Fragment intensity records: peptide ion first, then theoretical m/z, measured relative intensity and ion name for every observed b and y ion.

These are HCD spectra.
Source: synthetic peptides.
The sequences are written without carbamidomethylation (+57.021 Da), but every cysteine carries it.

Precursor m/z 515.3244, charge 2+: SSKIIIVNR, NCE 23
303.166   29 <b3>
416.250   57 <b4>
428.292   43 <y7^2>
501.314   43 <y4>
529.334   29 <b5>
614.398   100 <y5>
727.482   71 <y6>

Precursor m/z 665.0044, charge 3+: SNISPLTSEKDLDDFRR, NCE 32
175.119   24 <y1>
202.082   82 <b2>
239.648   4 <y3^2>
297.161   5 <y4^2>
315.166   17 <b3>
402.198   9 <b4>
411.217   8 <y6^2>
478.288   11 <y3>
532.778   3 <y8^2>
586.793   2 <b11^2>
593.315   12 <y4>
597.299   3 <y9^2>
640.815   7 <y10^2>
691.339   15 <y11^2>
747.881   12 <y12^2>
796.407   100 <y13^2>
821.426   9 <y6>
839.923   72 <y14^2>
896.465   22 <y15^2>
936.453   2 <y7>
953.487   2 <y16^2>
1064.548   2 <y8>

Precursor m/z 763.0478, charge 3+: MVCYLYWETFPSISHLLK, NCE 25
147.113   3 <y1>
231.116   25 <b2>
260.197   4 <y2>
373.281   2 <y3>
391.147   20 <b3>
447.774   44 <y8^2>
510.340   3 <y4>
521.308   9 <y9^2>
554.210   7 <b4>
571.832   4 <y10^2>
597.372   8 <y5>
636.353   5 <y11^2>
667.294   13 <b5>
710.456   3 <y6>
729.393   9 <y12^2>
797.488   7 <y7>
810.925   15 <y13^2>
830.358   17 <b6>
867.467   12 <y14^2>
894.541   100 <y8>
948.998   14 <y15^2>
1016.437   10 <b7>
1029.014   42 <y16^2>
1041.609   15 <y9>
1078.548   5 <y17^2>
1142.657   17 <y10>
1145.479   6 <b8>
1246.527   4 <b9>
1271.699   9 <y11>
1457.779   7 <y12>
1620.842   3 <y13>

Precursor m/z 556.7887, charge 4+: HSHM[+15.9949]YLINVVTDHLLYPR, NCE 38
175.119   21 <y1>
181.582   9 <b3^2>
225.098   20 <b2>
255.100   100 <b4^2>
272.172   41 <y2>
336.632   92 <b5^2>
362.157   42 <b3>
393.174   28 <b6^2>
399.735   24 <y6^2>
435.235   40 <y3>
449.716   6 <b7^2>
457.248   8 <y7^2>
506.737   16 <b8^2>
507.772   21 <y8^2>
509.193   45 <b4>
548.319   81 <y4>
556.271   3 <b9^2>
557.306   34 <y9^2>
606.840   6 <y10^2>
661.403   59 <y5>
663.862   7 <y11^2>
672.256   42 <b5>
720.404   1 <y12^2>
785.340   21 <b6>
798.462   70 <y6>
898.424   4 <b7>
913.489   27 <y7>
1012.467   3 <b8>
1014.537   56 <y8>
1025.514   1 <b17^2>
1113.605   35 <y9>
1212.674   4 <y10>
1326.716   3 <y11>

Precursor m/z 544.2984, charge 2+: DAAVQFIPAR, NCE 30
175.119   8 <y1>
187.071   46 <b2>
246.156   2 <y2>
258.108   100 <b3>
343.209   52 <y3>
357.177   14 <b4>
366.214   6 <y6^2>
415.748   3 <y7^2>
456.293   25 <y4>
485.235   3 <b5>
603.361   66 <y5>
632.304   5 <b6>
731.420   95 <y6>
830.488   23 <y7>
901.525   6 <y8>

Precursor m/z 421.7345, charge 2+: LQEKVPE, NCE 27
242.150   26 <b2>
245.113   100 <y2>
344.182   11 <y3>
365.193   10 <y6^2>
371.193   6 <b3>
472.277   5 <y4>
499.287   7 <b4>
598.356   28 <b5>
601.319   35 <y5>
729.378   16 <y6>

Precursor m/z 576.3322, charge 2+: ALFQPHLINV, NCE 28
118.086   15 <y1>
185.128   54 <b2>
232.129   27 <y2>
332.197   15 <b3>
460.255   5 <b4>
484.272   15 <y8^2>
595.356   12 <y5>
692.409   100 <y6>
807.451   16 <b7>
820.468   18 <y7>
920.535   25 <b8>
967.536   60 <y8>
1034.578   18 <b9>

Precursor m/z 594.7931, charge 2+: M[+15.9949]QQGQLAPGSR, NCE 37
175.119   8 <y1>
262.151   2 <y2>
276.101   24 <b2>
319.172   5 <y3>
404.160   11 <b3>
416.225   100 <y4>
461.181   4 <b4>
487.262   47 <y5>
589.240   2 <b5>
600.346   35 <y6>
702.324   1 <b6>
728.405   13 <y7>
785.426   68 <y8>
913.485   45 <y9>
1041.544   5 <y10>

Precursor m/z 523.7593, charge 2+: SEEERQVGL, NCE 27
132.102   24 <y1>
189.123   100 <y2>
217.082   80 <b2>
288.192   11 <y3>
346.124   11 <b3>
380.167   25 <b6^2>
429.701   10 <b7^2>
458.212   12 <b8^2>
475.167   2 <b4>
480.243   3 <y8^2>
572.352   15 <y5>
631.268   7 <b5>
701.394   26 <y6>
759.327   37 <b6>
830.437   91 <y7>
858.395   69 <b7>
915.417   24 <b8>
959.479   1 <y8>

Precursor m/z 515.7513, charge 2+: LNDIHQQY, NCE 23
182.081   73 <y1>
228.134   62 <b2>
310.140   4 <y2>
343.161   27 <b3>
361.185   4 <b6^2>
425.214   62 <b7^2>
438.198   8 <y3>
456.245   8 <b4>
459.209   8 <y7^2>
575.257   31 <y4>
593.304   15 <b5>
688.341   19 <y5>
803.368   100 <y6>
849.421   69 <b7>
917.411   69 <y7>

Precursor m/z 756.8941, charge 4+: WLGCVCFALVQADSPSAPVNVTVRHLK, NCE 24
147.113   6 <y1>
300.171   8 <b2>
397.256   2 <y3>
473.281   10 <y13^3>
517.223   4 <b4>
581.856   15 <y10^2>
606.999   8 <y17^3>
616.291   6 <b5>
617.375   8 <y11^2>
640.022   6 <y18^3>
660.891   8 <y12^2>
709.417   92 <y13^2>
752.933   62 <y14^2>
776.322   8 <b6>
810.447   92 <y15^2>
845.965   100 <y16^2>
909.995   90 <y17^2>
922.460   8 <b25^3>
923.390   12 <b7>
959.529   23 <y18^2>
994.427   35 <b8>
1016.071   6 <y19^2>
1107.511   48 <b9>
1162.705   6 <y10>
1206.580   15 <b10>

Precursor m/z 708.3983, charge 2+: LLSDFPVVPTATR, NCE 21
227.175   21 <b2>
276.167   1 <y2>
314.207   6 <b3>
420.751   12 <y8^2>
429.234   12 <b4>
494.285   9 <y9^2>
545.304   48 <y5>
576.303   41 <b5>
595.314   6 <y11^2>
644.373   8 <y6>
651.856   3 <y12^2>
673.356   2 <b6>
743.441   6 <y7>
772.424   3 <b7>
840.494   100 <y8>
871.492   13 <b8>
987.562   9 <y9>
1102.589   5 <y10>
1189.621   19 <y11>

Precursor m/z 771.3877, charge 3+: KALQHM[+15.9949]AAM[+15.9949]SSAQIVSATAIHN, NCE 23
133.061   10 <y1>
270.120   20 <y2>
555.289   20 <y5>
594.779   10 <b11^2>
626.326   20 <y6>
630.297   30 <b12^2>
694.326   100 <b13^2>
713.358   60 <y7>
750.869   100 <b14^2>
800.403   50 <b15^2>
812.426   90 <y8>
843.919   10 <b16^2>
925.510   30 <y9>
1053.569   20 <y10>